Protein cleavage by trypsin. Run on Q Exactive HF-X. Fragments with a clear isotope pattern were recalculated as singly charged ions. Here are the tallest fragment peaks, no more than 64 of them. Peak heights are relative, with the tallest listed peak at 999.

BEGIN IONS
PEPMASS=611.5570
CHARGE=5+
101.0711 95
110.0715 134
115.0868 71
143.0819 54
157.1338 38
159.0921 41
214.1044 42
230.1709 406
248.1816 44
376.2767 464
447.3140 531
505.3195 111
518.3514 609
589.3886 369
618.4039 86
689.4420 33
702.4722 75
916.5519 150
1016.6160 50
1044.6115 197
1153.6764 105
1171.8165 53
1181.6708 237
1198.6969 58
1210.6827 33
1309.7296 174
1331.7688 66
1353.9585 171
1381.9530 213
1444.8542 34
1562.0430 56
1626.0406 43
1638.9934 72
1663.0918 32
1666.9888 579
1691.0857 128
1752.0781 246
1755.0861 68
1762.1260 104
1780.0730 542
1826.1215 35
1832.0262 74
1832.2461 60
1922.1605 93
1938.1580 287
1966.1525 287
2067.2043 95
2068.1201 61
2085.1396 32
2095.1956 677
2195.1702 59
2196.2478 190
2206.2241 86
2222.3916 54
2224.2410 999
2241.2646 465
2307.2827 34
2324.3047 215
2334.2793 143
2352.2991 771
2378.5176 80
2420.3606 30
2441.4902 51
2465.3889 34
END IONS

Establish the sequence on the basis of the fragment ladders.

The precursor ion (m/z 611.5570, charge 5+) has a neutral mass of 3052.749 Da.

The y-ion series, read from the C-terminus, with a start of 19.018 (water plus a proton):
y1 376.2767: +357.2589 = K(+229.16)
y2 447.3140: +71.0373 = A
y3 518.3514: +71.0374 = A
y4 589.3886: +71.0372 = A
y5 702.4722: +113.0836 = L/I
End of the y ladder to MH+: 2351.28 = a gap (residues unknown)

The b ladder begins at 1.007 (a proton) and is read from the N-terminus:
b ion 916.5519: +915.5446 = a gap (residues unknown)
b ion 1044.6115: +128.0596 = Q
b ion 1181.6708: +137.0593 = H
b ion 1309.7296: +128.0588 = Q
b ion 1666.9888: +357.2592 = K(+229.16)
b ion 1780.0730: +113.0842 = L/I
b ion 1966.1525: +186.0795 = W
b ion 2095.1956: +129.0431 = E
b ion 2224.2410: +129.0454 = E
b ion 2352.2991: +128.0581 = Q
b ion 2465.3889: +113.0898 = L/I

From these steps alone: <915.5446>QHQK(tmt)LWEEQLAAAK(tmt). Read L as L or I.

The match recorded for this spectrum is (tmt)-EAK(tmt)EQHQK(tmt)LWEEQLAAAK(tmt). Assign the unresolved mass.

915.5446 = (tmt)-EAK(tmt)E (calculated 915.543)
Peptide mass: 3052.748 Da (calculated).

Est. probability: 99%
Annotated peaks: imm(Q) 101.07, imm(H) 110.07, internal-AA-CO 115.09, internal-AA 143.08, imm(W) 159.09, whole tag 230.17, y1 376.28, y2 447.31, y3 518.35, y4 589.39, y5 702.47, b4 916.55, a5 1016.62, b5 1044.61, a6 1153.68, b6 1181.67, b7 1309.73, a8 1638.99, b8 1666.99, a9 1752.08, b9 1780.07, a10 1938.16, b10 1966.15, a11 2067.20, b11 2095.20, a12 2196.25, b12-H2O 2206.22, b12 2224.24, a13 2324.30, b13-H2O 2334.28, b13 2352.30, b14 2465.39